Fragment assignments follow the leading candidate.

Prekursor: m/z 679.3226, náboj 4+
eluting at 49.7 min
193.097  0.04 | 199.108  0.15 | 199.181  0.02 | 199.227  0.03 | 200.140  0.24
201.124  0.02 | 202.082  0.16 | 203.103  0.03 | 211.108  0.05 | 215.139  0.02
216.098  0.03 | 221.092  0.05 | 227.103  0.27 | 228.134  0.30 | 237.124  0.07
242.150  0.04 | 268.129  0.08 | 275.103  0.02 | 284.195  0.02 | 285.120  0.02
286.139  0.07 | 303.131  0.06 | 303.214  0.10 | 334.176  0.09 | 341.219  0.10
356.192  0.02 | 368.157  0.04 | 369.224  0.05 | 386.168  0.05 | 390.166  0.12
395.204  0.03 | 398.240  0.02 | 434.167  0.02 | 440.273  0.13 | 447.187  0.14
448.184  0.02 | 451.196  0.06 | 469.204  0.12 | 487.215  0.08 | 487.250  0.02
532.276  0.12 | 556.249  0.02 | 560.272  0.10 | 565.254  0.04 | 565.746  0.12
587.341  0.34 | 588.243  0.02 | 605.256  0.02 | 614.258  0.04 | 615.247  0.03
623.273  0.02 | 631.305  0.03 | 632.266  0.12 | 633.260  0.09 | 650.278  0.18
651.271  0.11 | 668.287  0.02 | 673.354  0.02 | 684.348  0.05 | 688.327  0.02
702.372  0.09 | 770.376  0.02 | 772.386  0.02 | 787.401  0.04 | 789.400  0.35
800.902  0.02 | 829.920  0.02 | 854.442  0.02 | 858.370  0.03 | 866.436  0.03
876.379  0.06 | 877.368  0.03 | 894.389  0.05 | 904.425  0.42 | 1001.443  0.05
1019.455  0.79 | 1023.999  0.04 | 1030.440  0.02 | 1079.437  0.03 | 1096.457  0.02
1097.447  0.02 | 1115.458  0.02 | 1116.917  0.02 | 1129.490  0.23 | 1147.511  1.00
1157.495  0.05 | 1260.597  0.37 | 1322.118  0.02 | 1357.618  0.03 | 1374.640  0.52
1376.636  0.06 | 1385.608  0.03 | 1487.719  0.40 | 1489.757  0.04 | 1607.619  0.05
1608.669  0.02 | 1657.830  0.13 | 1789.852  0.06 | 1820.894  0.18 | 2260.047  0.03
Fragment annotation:
  303.21 y2 +KR
  440.27 y3 +H
  587.34 y4 +F
  702.37 y5 +D
  789.40 y6 +S
  395.20 y6²⁺
  904.43 y7 +D
  1019.46 y8 +D
  1147.51 y9 +Q
  1260.60 y10 +I
  1374.64 y11 +N
  1487.72 y12 +I
  800.90 y13²⁺ +I
  1657.83 y14 +G
  1820.89 y15 +Y
  1024.00 y17²⁺ +PE
  202.08 b2 +SN
  303.13 b3 +T
  668.29 b6 +TTY
  894.39 b8 +PE
  1001.44 y8-H2O
  565.25 y9-H2O²⁺
  565.75 y9-NH3²⁺
  1357.62 y11-NH3
  285.12 b3-H2O
  386.17 b4-H2O
  487.22 b5-H2O
  650.28 b6-H2O
  876.38 b8-H2O
  1096.46 b10-H2O
  1097.45 b10-NH3
  193.10 int YG-CO
  199.11 int PE-CO
  200.14 int IN-CO
  203.10 int TT
  216.10 int NT
  221.09 int YG
  227.10 int PE
  228.13 int IN
  242.15 int IQ
  284.20 int GII
  334.18 int YGI
  341.22 int IIN
  356.19 int NIQ
  390.17 int YPE
  398.24 int GIIN
  447.19 int PEYG
  560.27 int PEYGI
  673.35 int PEYGII
ID: SNTTTYPEYGIINIQDDSDFHKR (99%)
Formula: C118H176N32O42
Precursor mass error: -0.3 ppm
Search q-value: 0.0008
Cleavage: one end was not made by the enzyme

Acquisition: The sample under study is from Schistosoma mansoni. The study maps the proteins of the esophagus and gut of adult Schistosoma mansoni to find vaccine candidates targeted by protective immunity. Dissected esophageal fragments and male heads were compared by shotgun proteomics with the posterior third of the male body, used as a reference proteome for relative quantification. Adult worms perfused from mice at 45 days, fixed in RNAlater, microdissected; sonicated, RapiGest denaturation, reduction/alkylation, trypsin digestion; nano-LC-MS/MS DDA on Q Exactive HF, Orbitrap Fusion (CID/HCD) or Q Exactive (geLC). Experimental condition: material: esophageal fragment; time: adult, 45 days after mouse infection. Proteins were subjected to digestion with trypsin.